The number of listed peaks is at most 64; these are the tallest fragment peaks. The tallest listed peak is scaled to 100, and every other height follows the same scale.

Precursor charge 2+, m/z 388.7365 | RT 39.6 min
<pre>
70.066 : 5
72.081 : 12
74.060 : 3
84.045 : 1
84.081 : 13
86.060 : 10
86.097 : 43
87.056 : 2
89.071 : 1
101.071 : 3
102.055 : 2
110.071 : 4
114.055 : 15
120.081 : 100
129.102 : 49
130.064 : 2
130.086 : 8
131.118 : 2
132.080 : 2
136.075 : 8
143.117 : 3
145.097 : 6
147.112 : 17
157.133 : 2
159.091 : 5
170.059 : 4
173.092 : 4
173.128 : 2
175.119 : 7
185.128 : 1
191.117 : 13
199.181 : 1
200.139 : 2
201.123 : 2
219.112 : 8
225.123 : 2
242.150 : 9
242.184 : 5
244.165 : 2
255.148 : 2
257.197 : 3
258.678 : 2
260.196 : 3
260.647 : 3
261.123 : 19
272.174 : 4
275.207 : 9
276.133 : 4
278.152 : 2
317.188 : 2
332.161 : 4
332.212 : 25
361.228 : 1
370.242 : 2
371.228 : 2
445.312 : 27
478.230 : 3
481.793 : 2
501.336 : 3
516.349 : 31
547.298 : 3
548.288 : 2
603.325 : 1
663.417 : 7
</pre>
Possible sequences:
* [+42.0106]-AFAGLKK (near certain, 99%)
Modifications: acetylation on the N-terminus | Theoretical neutral mass: 775.4592 Da | Error: -1.0 ppm | Explained intensity: 77% | Bonds covered: 5 of 6 | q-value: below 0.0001 | Order not shown by the fragments: G4-L5
Annotated peaks: immonium K-NH3 84.081, a1 86.060, immonium L/I 86.097, b1 114.055, immonium F 120.081, y1-H2O 129.102, y1-NH3 130.086, y1 147.112, internal-FA-CO 191.117, internal-FA 219.112, internal-AGL 242.150, internal-LK 242.184, y2-H2O 257.197, y5++ 258.678, b2 261.123, y2 275.207, internal-FAG 276.133, b3 332.161, y6++ 332.212, internal-AGLK 370.242, y4 445.312, y5 516.349, y6 663.417

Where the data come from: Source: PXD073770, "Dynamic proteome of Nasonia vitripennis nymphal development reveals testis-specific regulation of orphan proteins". Species sampled: Nasonia vitripennis. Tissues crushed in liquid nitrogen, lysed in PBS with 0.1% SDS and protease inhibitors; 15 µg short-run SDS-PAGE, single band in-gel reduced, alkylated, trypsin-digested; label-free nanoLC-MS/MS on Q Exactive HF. Protein cleavage by trypsin. The peptides were measured on Q Exactive HF.